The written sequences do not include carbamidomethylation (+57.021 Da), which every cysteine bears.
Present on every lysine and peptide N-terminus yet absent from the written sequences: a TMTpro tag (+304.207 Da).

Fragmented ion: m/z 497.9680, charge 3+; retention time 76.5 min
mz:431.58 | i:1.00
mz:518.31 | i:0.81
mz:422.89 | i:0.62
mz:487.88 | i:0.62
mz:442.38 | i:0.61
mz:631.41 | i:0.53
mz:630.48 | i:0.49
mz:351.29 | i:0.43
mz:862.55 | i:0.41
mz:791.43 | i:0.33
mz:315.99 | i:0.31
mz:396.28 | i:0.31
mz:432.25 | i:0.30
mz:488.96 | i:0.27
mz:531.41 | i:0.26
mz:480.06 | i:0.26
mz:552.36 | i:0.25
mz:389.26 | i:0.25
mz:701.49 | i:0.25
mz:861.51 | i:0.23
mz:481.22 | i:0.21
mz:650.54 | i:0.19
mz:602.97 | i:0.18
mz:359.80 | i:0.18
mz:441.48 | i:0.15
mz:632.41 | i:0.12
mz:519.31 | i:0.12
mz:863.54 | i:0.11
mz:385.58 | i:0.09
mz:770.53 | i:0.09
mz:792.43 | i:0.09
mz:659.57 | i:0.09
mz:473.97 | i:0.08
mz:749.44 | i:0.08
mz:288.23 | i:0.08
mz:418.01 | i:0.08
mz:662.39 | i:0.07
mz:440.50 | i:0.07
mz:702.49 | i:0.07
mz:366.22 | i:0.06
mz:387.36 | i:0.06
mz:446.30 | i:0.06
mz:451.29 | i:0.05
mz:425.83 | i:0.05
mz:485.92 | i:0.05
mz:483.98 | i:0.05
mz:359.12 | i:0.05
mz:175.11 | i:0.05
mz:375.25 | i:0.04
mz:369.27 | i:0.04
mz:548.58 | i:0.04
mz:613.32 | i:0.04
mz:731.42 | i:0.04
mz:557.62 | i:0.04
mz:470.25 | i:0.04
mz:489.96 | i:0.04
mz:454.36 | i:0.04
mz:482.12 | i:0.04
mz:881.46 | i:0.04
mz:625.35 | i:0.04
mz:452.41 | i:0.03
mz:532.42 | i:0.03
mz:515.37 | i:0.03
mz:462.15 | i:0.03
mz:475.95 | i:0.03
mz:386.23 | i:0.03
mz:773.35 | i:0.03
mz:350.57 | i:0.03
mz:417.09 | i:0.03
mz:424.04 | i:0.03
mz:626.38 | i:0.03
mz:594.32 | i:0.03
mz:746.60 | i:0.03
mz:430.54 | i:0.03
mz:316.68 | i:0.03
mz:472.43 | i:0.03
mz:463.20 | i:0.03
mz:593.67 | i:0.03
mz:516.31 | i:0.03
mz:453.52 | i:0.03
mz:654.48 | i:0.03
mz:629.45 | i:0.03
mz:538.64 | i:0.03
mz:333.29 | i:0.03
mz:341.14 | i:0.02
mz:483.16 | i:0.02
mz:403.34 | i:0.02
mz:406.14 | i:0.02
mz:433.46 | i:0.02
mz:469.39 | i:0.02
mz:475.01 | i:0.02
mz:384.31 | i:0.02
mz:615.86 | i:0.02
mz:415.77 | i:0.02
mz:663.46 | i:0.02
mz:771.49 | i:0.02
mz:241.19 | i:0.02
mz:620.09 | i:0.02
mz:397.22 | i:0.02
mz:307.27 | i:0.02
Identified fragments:
431.58: b5^2+ or y7^2+
518.31: y4
487.88: b6^2+
631.41: y5
630.48: b3
862.55: y7
791.43: y6
315.99: y5^2+ or b3^2+
396.28: y6^2+
531.41: b2
552.36: b7^2+
389.26: y3
701.49: b4
861.51: b5
650.54: b9-18^2+
602.97: b8^2+
632.41: y5 iso1
519.31: y4 iso1
863.54: y7 iso1
792.43: y6 iso1
659.57: b9^2+
288.23: y2
702.49: b4 iso1
175.11: y1
532.42: b2 iso1
Interpretation: IIVACIETLR, high
Calculated monoisotopic mass: 1490.8815 Da; Backbone bonds with an ion: 8 of 9; Neutral mass: 1490.882 Da

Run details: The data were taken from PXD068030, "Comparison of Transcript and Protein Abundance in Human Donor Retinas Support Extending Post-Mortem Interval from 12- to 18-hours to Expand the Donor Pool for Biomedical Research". organism=Homo sapiens. Experimental condition: material: retina (macular punch inferior to fovea); mixed in multiplex: post-mortem interval 12 h and 18 h, 7 donors; fraction: high pH fraction 30% acetonitrile. Enzyme used for proteolysis: trypsin. Fragmentation by CID; spectra measured on Orbitrap Eclipse. The fragment scans are low resolution (about ±0.5 m/z).